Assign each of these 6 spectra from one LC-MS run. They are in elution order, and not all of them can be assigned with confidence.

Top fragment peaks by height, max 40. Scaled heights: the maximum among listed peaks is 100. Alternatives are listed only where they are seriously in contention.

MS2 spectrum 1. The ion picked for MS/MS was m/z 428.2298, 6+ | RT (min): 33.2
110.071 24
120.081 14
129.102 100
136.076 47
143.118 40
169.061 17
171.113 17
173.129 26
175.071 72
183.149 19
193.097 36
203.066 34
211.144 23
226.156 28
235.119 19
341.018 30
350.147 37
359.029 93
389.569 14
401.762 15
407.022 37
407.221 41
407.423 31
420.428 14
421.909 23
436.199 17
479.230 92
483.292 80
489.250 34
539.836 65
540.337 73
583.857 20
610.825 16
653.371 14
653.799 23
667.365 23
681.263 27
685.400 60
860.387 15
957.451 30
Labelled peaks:
489.25 y4
653.37 b7-NH3
110.07 imm H
Peptide call: KGRGITGVEDKESWHGKPLPKNM
Certainty: 60%

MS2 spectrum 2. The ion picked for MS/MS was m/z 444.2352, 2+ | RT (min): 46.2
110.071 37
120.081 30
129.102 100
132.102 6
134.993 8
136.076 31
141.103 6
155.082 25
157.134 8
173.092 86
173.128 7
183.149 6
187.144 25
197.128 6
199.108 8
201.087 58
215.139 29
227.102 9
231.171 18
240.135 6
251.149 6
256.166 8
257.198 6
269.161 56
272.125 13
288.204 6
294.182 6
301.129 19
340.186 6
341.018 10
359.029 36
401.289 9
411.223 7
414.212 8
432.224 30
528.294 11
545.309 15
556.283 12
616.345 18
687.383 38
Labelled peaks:
132.10 y1
269.16 y2
432.22 y3
545.31 y4
616.35 y5
687.38 y6
201.09 b2
272.13 b3
251.15 y2-H2O
414.21 y3-H2O
173.09 a2
256.17 internal AAI
301.13 internal YH
110.07 imm H
136.08 imm Y
Peptide call: AEAAIYHL
Certainty: 98%
Theoretical neutral mass: 886.4549 Da | Organism: Homo sapiens

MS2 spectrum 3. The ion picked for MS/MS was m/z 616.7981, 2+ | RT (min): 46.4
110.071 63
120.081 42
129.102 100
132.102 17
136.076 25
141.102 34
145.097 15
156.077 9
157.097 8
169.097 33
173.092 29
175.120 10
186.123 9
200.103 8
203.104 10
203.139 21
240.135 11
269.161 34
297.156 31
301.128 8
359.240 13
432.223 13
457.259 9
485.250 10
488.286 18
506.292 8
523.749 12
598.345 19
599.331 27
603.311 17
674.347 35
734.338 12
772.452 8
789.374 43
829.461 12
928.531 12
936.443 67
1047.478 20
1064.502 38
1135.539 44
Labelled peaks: no assignments
Peptide call: none found

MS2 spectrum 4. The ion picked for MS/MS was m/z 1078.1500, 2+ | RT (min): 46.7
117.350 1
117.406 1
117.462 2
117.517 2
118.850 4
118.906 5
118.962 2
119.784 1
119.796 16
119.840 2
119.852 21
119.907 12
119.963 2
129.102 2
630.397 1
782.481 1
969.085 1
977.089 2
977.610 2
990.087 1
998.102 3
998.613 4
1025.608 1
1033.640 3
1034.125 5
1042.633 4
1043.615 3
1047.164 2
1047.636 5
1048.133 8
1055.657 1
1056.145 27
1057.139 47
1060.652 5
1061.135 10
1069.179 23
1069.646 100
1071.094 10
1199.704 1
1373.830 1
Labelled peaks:
630.40 y6
1373.83 y13
782.48 b8
1043.62 b11
1199.70 b12
998.10 b19++
1033.64 b20++
977.09 y19-NH3++
1025.61 b11-H2O
1069.65 precursor-NH3++
Peptide call: GKVKVGVNGFGRIGRLVTRAA
Certainty: 90%
Theoretical neutral mass: 2154.2862 Da | Organism: Homo sapiens

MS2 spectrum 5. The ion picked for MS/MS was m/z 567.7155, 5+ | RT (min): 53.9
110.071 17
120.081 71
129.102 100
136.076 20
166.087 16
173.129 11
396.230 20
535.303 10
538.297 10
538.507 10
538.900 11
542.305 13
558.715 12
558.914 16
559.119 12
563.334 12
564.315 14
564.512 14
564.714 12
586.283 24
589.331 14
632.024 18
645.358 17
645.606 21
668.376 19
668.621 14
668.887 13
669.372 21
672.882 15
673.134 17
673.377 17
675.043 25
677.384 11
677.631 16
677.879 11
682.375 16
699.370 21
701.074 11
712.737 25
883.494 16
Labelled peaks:
166.09 y1
396.23 y6++
883.49 y14++
589.33 y14+++
632.02 y15+++
675.04 y16+++
712.74 y17+++
586.28 b6
699.37 b7
535.30 b10++
120.08 b3-H2O++
564.32 precursor-NH3^5
136.08 imm Y
564.51 precursor-NH3^5 M+1
564.71 precursor-NH3^5 M+2
Peptide call: GAKAEEILEKGLKVREYELRKNNF
Certainty: 90%
Theoretical neutral mass: 2833.5450 Da | Organism: Homo sapiens

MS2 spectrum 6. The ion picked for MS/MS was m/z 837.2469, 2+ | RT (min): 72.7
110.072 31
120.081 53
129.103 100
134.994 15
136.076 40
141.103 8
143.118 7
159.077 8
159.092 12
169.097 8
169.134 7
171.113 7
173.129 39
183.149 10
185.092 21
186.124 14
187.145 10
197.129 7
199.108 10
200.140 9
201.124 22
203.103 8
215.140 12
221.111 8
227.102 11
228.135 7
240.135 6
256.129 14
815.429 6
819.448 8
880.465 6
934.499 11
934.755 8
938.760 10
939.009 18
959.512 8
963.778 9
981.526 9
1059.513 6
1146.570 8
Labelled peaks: no assignments
Peptide call: no peptide assigned

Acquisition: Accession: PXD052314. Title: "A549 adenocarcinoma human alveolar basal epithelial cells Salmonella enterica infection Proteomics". Species listed for the study: Escherichia coli and Homo sapiens. Conditions of this sample: strain: A549; material: cells. Measurement was carried out with no protease digestion. The peptide ions were fragmented by HCD; the mass spectrometer was Orbitrap Exploris 480.